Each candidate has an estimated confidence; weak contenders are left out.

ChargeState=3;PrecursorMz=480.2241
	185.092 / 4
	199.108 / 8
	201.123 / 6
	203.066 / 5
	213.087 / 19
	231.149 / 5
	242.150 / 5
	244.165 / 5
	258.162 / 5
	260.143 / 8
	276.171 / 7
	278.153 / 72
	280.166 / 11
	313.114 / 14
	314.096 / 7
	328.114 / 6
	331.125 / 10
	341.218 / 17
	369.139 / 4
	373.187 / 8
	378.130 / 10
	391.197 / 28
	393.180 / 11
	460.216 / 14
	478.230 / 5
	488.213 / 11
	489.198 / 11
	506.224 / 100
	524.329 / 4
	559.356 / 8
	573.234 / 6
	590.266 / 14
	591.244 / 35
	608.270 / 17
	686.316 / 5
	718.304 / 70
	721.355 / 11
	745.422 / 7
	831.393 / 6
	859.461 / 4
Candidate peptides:
1) KFDDPDLQSDMK (99%)
Mods: none
Chemical formula: C61H95N15O23S
Theoretical neutral mass: 1437.6446 Da
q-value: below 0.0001
Order not shown by the fragments: K1-F2, P5-D6, Q8-S9, M11-K12
What each peak is: 185.09 internal DP-CO, 203.07 internal SD, 213.09 internal DP, 242.15 internal LQ, 258.16 b2-H2O+, 260.14 y2-H2O+, 276.17 b2+, 278.15 y2+, 313.11 internal QSD-H2O, 328.11 internal DDP, 331.13 internal QSD, 373.19 b3-H2O+, 378.13 internal FDD, 391.20 b3+, 393.18 y3+, 478.23 a4+, 488.21 b4-H2O+, 489.20 b4-NH3+, 506.22 b4+, 591.24 y5-NH3+, 608.27 y5+, 718.30 b6+, 721.36 y6+, 831.39 b7+

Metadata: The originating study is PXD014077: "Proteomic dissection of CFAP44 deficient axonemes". Material from Leishmania mexicana MHOM/GT/2001/U1103 was analysed. Sample conditions: strain: MHOM/GT/2001/U1103 Cas9 T7; material: flagellar skeletons (axonemes) of promastigotes; genotype: parental (Cas9 T7); extract: detergent- and salt-insoluble flagellar skeleton fraction. Protein digestion was performed with trypsin. Acquisition: HCD on Q Exactive.